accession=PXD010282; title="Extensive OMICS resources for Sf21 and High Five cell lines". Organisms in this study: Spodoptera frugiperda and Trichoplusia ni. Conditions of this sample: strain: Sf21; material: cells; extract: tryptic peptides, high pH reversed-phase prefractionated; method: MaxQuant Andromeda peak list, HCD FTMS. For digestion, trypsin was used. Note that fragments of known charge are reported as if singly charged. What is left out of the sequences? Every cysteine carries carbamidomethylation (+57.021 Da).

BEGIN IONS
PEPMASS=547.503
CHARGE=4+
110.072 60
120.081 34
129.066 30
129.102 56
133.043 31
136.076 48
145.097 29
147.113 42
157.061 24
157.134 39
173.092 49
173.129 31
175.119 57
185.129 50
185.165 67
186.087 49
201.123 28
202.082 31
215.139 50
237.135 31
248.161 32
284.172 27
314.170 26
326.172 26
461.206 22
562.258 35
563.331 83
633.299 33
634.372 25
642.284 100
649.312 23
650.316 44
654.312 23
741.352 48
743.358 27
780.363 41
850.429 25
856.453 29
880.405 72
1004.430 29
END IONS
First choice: SNQTCRPTCLDIVN[Deamidated]DQHK (moderate) or SNQTCRPTCLDIVNDQ[Deamidated]HK (very weak)
Too few site-determining ions to place the modification firmly.
Fragment ions (first sequence): y1 147.113, y2 284.172, y5 642.284, y6 741.352, b2 202.082, y1-H2O 129.102, imm H 110.072, imm C(cam) 133.043